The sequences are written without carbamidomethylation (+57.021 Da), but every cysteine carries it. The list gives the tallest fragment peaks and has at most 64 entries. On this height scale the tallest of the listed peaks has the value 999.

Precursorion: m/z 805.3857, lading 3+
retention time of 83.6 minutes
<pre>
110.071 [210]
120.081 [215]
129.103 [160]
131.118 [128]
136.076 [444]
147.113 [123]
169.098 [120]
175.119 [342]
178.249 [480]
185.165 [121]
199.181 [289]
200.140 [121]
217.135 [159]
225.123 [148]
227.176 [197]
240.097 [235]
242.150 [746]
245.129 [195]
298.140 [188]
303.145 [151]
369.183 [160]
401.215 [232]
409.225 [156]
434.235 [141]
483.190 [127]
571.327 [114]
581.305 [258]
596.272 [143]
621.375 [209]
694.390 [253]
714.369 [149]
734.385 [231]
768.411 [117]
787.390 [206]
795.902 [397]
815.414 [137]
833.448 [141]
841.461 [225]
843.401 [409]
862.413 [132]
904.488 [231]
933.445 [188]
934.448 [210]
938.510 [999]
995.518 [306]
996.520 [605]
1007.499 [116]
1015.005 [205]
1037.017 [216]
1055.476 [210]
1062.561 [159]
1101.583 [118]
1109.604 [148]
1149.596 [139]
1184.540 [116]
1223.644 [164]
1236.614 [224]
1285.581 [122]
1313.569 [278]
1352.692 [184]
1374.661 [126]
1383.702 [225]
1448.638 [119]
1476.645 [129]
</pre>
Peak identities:
y1: 175.119
y4: 434.235
y5: 581.305
y6: 694.390
y7: 841.461
y8: 938.510
y9: 1101.583
b6: 714.369
b7: 843.401
b9: 1055.476
b10: 1184.540
b11: 1313.569
b12: 1476.645
b2-17: 303.145
a11: 1285.581
a12: 1448.638
int(PAE): 298.140
immonium F: 120.081
immonium Y: 136.076
Peptide candidates:
* YRPPAEEPDEEYPFLFTTGR	0.99
Theoretical neutral mass: 2413.1226 Da
Intensity explained: 34%
Cleavages seen: 11 of 19
Precursor neutral mass: 2413.135 Da
Termini: one end was not made by the enzyme

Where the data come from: Biological source: Moorella thermoacetica ATCC 39073. Digested with trypsin. Acquired on Orbitrap Fusion Lumos with HCD.